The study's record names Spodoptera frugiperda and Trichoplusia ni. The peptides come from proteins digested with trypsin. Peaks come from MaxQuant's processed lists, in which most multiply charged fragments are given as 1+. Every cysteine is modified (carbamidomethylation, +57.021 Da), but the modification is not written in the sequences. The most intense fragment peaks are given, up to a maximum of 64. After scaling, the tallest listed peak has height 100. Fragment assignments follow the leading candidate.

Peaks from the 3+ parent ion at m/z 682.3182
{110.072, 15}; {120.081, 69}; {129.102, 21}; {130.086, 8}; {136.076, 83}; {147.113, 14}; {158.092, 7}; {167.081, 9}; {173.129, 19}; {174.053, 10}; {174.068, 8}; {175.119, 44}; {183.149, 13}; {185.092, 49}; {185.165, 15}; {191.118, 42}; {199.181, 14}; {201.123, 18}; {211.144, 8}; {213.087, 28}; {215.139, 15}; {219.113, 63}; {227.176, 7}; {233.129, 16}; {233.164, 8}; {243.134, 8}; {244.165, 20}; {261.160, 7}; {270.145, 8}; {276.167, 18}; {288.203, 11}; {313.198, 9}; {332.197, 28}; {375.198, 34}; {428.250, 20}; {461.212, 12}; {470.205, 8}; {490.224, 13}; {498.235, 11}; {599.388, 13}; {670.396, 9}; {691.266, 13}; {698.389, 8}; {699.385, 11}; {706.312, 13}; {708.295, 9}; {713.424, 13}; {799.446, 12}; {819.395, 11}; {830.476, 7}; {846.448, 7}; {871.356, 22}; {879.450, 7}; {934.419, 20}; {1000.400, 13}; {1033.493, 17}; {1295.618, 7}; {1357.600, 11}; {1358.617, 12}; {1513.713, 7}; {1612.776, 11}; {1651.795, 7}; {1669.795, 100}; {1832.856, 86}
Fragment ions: 175.119 (y1 +R); 375.198 (y3 +AE); 490.224 (y4 +D); 708.295 (y5 +W(diox)); 871.356 (y6 +Y); 1000.400 (y7 +E); 1357.600 (y10 +PLF); 1513.713 (y11 +R); 1612.776 (y12 +V); 1669.795 (y13 +G); 1832.856 (y14 +Y); 213.087 (b2 +DP); 158.092 (y1-NH3); 691.266 (y5-NH3); 1651.795 (y13-H2O); 185.092 (a2); 183.149 (internal PL-CO); 211.144 (internal PL); 233.164 (internal LF-CO); 261.160 (internal LF); 313.198 (internal GVR); 120.081 (imm(F)); 136.076 (imm(Y))
Peptide candidates:
1. DPYGVRPLFEYW(diox)DAER (strong)
Modified residues: dioxidation on W12
Elemental formula: C94H129N23O29
Share of listed intensity explained: 52%
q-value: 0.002
Observed mass: 2043.933 Da
Residues whose order the peaks leave open: D1-P2, P7-F9, A14-E15